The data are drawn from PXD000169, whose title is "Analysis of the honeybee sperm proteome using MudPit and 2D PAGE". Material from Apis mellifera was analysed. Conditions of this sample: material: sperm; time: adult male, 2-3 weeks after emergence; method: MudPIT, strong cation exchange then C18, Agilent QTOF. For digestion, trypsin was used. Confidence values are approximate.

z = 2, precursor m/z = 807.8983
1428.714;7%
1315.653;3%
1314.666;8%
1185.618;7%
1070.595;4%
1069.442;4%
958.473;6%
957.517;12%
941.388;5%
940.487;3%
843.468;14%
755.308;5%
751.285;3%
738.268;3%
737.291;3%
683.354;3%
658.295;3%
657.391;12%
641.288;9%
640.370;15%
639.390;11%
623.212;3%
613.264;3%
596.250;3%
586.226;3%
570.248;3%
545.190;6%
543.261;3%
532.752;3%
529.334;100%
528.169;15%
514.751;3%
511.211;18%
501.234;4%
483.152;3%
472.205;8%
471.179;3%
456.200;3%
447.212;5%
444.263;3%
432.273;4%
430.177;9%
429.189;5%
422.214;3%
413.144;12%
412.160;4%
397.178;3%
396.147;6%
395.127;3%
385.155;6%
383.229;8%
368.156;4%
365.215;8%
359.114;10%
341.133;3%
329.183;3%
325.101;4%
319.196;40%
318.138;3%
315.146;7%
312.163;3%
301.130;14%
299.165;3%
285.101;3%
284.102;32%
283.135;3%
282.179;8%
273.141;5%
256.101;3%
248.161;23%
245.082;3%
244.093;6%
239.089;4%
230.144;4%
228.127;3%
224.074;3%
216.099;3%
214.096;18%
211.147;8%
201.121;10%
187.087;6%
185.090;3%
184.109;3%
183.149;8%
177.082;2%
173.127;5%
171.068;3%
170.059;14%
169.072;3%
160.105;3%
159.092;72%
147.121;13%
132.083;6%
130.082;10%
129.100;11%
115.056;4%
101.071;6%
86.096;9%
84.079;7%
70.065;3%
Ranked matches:
1) WNEDLNWQPIATK (prob. 0.99)
Modified residues: none; Formula: C74H107N19O22; Theoretical neutral mass: 1613.7838 Da; Precursor mass error: -1.1 ppm; Backbone bonds with an ion: 11 of 12; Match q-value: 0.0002; Residues whose order the peaks leave open: T12-K13
Peak assignments:
m/z 70.065: Imm-P
m/z 84.079: Imm-K-NH3
m/z 86.096: Imm-L/I
m/z 101.071: Imm-Q
m/z 129.100: y1-H2O
m/z 159.092: Imm-W
m/z 183.149: int. PI-CO
m/z 211.147: int. PI
m/z 216.099: int. NE-CO
m/z 244.093: int. NE
m/z 248.161: y2
m/z 282.179: int. PIA
m/z 284.102: b2-NH3
m/z 285.101: b2-NH3 13C
m/z 301.130: b2
m/z 315.146: int. WQ
m/z 319.196: y3
m/z 359.114: int. NED
m/z 383.229: int. PIAT
m/z 412.160: b3-H2O
m/z 413.144: b3-NH3
m/z 429.189: int. NWQ
m/z 430.177: b3
m/z 432.273: y4
m/z 472.205: int. NEDL
m/z 528.169: b4-NH3
m/z 529.334: y5
m/z 545.190: b4
m/z 639.390: y6-H2O
m/z 640.370: y6-NH3
m/z 657.391: y6
m/z 755.308: b6-NH3
m/z 843.468: y7
m/z 940.487: y8-NH3
m/z 941.388: b7-NH3
m/z 957.517: y8
m/z 1069.442: b8-NH3
m/z 1070.595: y9
m/z 1185.618: y10
m/z 1314.666: y11
m/z 1315.653: y11 13C
m/z 1428.714: y12